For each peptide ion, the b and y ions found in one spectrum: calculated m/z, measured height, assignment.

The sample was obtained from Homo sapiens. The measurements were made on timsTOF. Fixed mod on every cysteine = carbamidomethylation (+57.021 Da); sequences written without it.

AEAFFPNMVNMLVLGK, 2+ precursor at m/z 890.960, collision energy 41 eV
mz = 272.124; abundance = 28; assignment = b3
mz = 317.218; abundance = 48; assignment = y3
mz = 416.287; abundance = 90; assignment = y4
mz = 419.193; abundance = 46; assignment = b4
mz = 529.371; abundance = 32; assignment = y5
mz = 566.261; abundance = 61; assignment = b5
mz = 777.357; abundance = 100; assignment = b7
mz = 873.523; abundance = 45; assignment = y8
mz = 1215.659; abundance = 72; assignment = y11
mz = 1362.727; abundance = 58; assignment = y12

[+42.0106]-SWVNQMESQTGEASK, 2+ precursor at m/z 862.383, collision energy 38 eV
mz = 305.182; abundance = 73; assignment = y3
mz = 316.129; abundance = 32; assignment = b2
mz = 415.198; abundance = 31; assignment = b3
mz = 434.225; abundance = 24; assignment = y4
mz = 491.246; abundance = 43; assignment = y5
mz = 529.241; abundance = 33; assignment = b4
mz = 592.294; abundance = 98; assignment = y6
mz = 657.299; abundance = 100; assignment = b5
mz = 720.352; abundance = 81; assignment = y7
mz = 788.340; abundance = 24; assignment = b6
mz = 807.384; abundance = 37; assignment = y8
mz = 917.382; abundance = 33; assignment = b7
mz = 936.427; abundance = 51; assignment = y9
mz = 1004.414; abundance = 17; assignment = b8
mz = 1067.467; abundance = 27; assignment = y10
mz = 1132.473; abundance = 33; assignment = b9
mz = 1233.521; abundance = 22; assignment = b10
mz = 1290.542; abundance = 16; assignment = b11
mz = 1309.569; abundance = 24; assignment = y12
mz = 1408.637; abundance = 28; assignment = y13
mz = 1419.584; abundance = 38; assignment = b12
mz = 1577.654; abundance = 18; assignment = b14

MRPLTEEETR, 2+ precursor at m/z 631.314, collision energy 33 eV
mz = 276.167; abundance = 74; assignment = y2
mz = 288.149; abundance = 61; assignment = b2
mz = 405.209; abundance = 54; assignment = y3
mz = 498.286; abundance = 72; assignment = b4
mz = 534.252; abundance = 100; assignment = y4
mz = 663.294; abundance = 57; assignment = y5
mz = 728.376; abundance = 62; assignment = b6
mz = 764.342; abundance = 17; assignment = y6
mz = 857.419; abundance = 23; assignment = b7
mz = 877.426; abundance = 60; assignment = y7
mz = 974.479; abundance = 73; assignment = y8
mz = 986.461; abundance = 22; assignment = b8
mz = 1087.509; abundance = 25; assignment = b9

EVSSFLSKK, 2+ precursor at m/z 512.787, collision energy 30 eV
mz = 229.118; abundance = 35; assignment = b2
mz = 316.150; abundance = 24; assignment = b3
mz = 709.424; abundance = 100; assignment = y6
mz = 750.367; abundance = 54; assignment = b7
mz = 796.456; abundance = 88; assignment = y7
mz = 878.462; abundance = 34; assignment = b8
mz = 895.525; abundance = 27; assignment = y8

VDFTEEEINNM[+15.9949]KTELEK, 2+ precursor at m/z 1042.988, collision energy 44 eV
mz = 463.219; abundance = 100; assignment = b4
mz = 518.282; abundance = 59; assignment = y4
mz = 592.261; abundance = 84; assignment = b5
mz = 721.304; abundance = 53; assignment = b6
mz = 747.425; abundance = 62; assignment = y6
mz = 850.346; abundance = 45; assignment = b7

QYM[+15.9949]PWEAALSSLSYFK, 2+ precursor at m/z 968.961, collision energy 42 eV
mz = 292.129; abundance = 80; assignment = b2
mz = 439.165; abundance = 52; assignment = b3
mz = 457.245; abundance = 49; assignment = y3
mz = 536.217; abundance = 32; assignment = b4
mz = 544.277; abundance = 79; assignment = y4
mz = 657.361; abundance = 68; assignment = y5
mz = 722.297; abundance = 43; assignment = b5
mz = 744.393; abundance = 38; assignment = y6
mz = 831.425; abundance = 42; assignment = y7
mz = 851.339; abundance = 38; assignment = b6
mz = 922.376; abundance = 81; assignment = b7
mz = 944.509; abundance = 62; assignment = y8
mz = 993.413; abundance = 100; assignment = b8
mz = 1015.546; abundance = 53; assignment = y9
mz = 1086.583; abundance = 40; assignment = y10
mz = 1106.498; abundance = 57; assignment = b9
mz = 1215.626; abundance = 24; assignment = y11
mz = 1498.758; abundance = 38; assignment = y13
mz = 1645.793; abundance = 46; assignment = y14

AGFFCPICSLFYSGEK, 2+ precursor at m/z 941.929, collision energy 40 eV
mz = 276.134; abundance = 54; assignment = b3
mz = 333.177; abundance = 66; assignment = y3
mz = 420.209; abundance = 100; assignment = y4
mz = 423.203; abundance = 75; assignment = b4
mz = 583.233; abundance = 79; assignment = b5
mz = 583.272; abundance = 34; assignment = y5
mz = 680.286; abundance = 50; assignment = b6
mz = 730.341; abundance = 47; assignment = y6
mz = 793.370; abundance = 79; assignment = b7
mz = 843.425; abundance = 34; assignment = y7
mz = 930.457; abundance = 55; assignment = y8
mz = 953.401; abundance = 32; assignment = b8
mz = 1040.433; abundance = 34; assignment = b9
mz = 1090.487; abundance = 41; assignment = y9
mz = 1153.517; abundance = 73; assignment = b10
mz = 1203.571; abundance = 36; assignment = y10
mz = 1300.585; abundance = 50; assignment = b11
mz = 1300.624; abundance = 82; assignment = y11
mz = 1460.655; abundance = 32; assignment = y12
mz = 1463.649; abundance = 21; assignment = b12
mz = 1550.681; abundance = 27; assignment = b13

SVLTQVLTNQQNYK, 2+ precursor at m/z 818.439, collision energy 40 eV
mz = 300.192; abundance = 45; assignment = b3
mz = 310.176; abundance = 40; assignment = y2
mz = 401.239; abundance = 36; assignment = b4
mz = 424.219; abundance = 48; assignment = y3
mz = 529.298; abundance = 20; assignment = b5
mz = 552.278; abundance = 36; assignment = y4
mz = 628.366; abundance = 46; assignment = b6
mz = 680.336; abundance = 19; assignment = y5
mz = 741.451; abundance = 24; assignment = b7
mz = 794.379; abundance = 26; assignment = y6
mz = 842.498; abundance = 18; assignment = b8
mz = 895.427; abundance = 23; assignment = y7
mz = 956.541; abundance = 24; assignment = b9
mz = 1008.511; abundance = 100; assignment = y8
mz = 1107.579; abundance = 29; assignment = y9
mz = 1212.658; abundance = 15; assignment = b11
mz = 1235.638; abundance = 65; assignment = y10
mz = 1326.701; abundance = 35; assignment = b12
mz = 1336.686; abundance = 14; assignment = y11
mz = 1449.770; abundance = 21; assignment = y12

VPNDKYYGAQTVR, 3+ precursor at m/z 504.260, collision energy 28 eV
mz = 359.182; abundance = 78; assignment = b6++
mz = 375.235; abundance = 36; assignment = y3
mz = 426.198; abundance = 49; assignment = b4
mz = 503.294; abundance = 56; assignment = y4
mz = 504.743; abundance = 50; assignment = b9++
mz = 543.291; abundance = 50; assignment = y9++
mz = 574.331; abundance = 57; assignment = y5
mz = 600.804; abundance = 73; assignment = y10++
mz = 619.296; abundance = 25; assignment = b11++
mz = 631.352; abundance = 100; assignment = y6
mz = 657.826; abundance = 69; assignment = y11++
mz = 706.352; abundance = 69; assignment = y12++
mz = 717.357; abundance = 52; assignment = b6
mz = 794.416; abundance = 64; assignment = y7
mz = 880.420; abundance = 19; assignment = b7
mz = 937.441; abundance = 54; assignment = b8
mz = 957.479; abundance = 50; assignment = y8
mz = 1085.574; abundance = 41; assignment = y9
mz = 1314.644; abundance = 17; assignment = y11

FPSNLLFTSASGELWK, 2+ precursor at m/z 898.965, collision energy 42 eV
mz = 333.192; abundance = 85; assignment = y2
mz = 559.287; abundance = 98; assignment = b5
mz = 632.340; abundance = 47; assignment = y5
mz = 790.409; abundance = 28; assignment = y7
mz = 978.489; abundance = 47; assignment = y9
mz = 1078.557; abundance = 100; assignment = b10
mz = 1125.557; abundance = 52; assignment = y10
mz = 1238.642; abundance = 34; assignment = y11

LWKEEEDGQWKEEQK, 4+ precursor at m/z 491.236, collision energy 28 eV
mz = 404.214; abundance = 78; assignment = y3
mz = 424.219; abundance = 97; assignment = y6++
mz = 516.759; abundance = 87; assignment = y8++
mz = 533.257; abundance = 62; assignment = y4
mz = 557.308; abundance = 83; assignment = b4
mz = 574.273; abundance = 100; assignment = y9++
mz = 638.794; abundance = 30; assignment = y10++
mz = 661.352; abundance = 49; assignment = y5
mz = 703.315; abundance = 64; assignment = y11++
mz = 767.836; abundance = 88; assignment = y12++
mz = 831.884; abundance = 51; assignment = y13++
mz = 847.431; abundance = 64; assignment = y6
mz = 1147.538; abundance = 27; assignment = y9

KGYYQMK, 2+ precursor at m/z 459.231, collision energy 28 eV
mz = 278.153; abundance = 23; assignment = y2
mz = 349.187; abundance = 47; assignment = b3
mz = 406.212; abundance = 43; assignment = y3
mz = 512.250; abundance = 29; assignment = b4
mz = 569.275; abundance = 69; assignment = y4
mz = 640.309; abundance = 80; assignment = b5
mz = 732.339; abundance = 100; assignment = y5
mz = 771.349; abundance = 25; assignment = b6
mz = 789.360; abundance = 84; assignment = y6